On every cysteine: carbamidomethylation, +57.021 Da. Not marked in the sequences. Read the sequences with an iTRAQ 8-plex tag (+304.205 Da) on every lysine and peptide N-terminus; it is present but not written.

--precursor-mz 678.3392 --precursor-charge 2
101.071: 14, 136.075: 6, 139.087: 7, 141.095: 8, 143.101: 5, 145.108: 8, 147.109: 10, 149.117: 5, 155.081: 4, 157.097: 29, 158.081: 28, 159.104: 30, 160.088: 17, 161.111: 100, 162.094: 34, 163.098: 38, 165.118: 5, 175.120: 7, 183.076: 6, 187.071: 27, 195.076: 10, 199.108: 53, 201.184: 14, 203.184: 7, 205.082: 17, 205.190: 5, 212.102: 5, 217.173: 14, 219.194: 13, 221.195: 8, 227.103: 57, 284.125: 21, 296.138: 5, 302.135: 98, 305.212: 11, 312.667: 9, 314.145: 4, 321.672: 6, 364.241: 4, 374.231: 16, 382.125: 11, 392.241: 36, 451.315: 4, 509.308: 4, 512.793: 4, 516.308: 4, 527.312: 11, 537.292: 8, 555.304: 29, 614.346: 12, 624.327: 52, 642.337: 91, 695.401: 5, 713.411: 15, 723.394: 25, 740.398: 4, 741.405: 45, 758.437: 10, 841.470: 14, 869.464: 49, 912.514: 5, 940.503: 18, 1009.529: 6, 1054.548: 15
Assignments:
205.082,y2 +EG
302.135,y3 +P
392.241,b1 +S
555.304,b2 +Y
642.337,b3 +S
741.405,b4 +V
869.464,b5 +Q
940.503,b6 +A
1054.548,b7 +N
187.071,y2-H2O
284.125,y3-H2O
537.292,b2-H2O
624.327,b3-H2O
723.394,b4-H2O
527.312,a2
614.346,a3
713.411,a4
841.470,a5
199.108,internal PE-CO
212.102,internal NP
227.103,internal PE
314.145,internal QAN
101.071,immonium Q
136.075,immonium Y
305.212,intact tag
Suggested sequence: SYSVQANPEG
Estimated probability: 99%
Modifications: only the fixed ones | Molecular formula: C51[13C]7H90N15[15N]O21 | Explained intensity: 59% | Termini: one end was not made by the enzyme | Residues whose order the peaks leave open: E9-G10

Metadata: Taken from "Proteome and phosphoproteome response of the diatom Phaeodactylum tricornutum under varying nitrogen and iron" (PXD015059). The origin of the sample is Phaeodactylum tricornutum. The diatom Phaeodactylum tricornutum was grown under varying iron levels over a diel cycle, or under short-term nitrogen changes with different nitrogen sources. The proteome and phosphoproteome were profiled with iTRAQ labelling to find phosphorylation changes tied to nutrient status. Sample conditions: material: cells. Proteins were subjected to digestion with trypsin. These spectra were measured on LTQ Orbitrap Velos.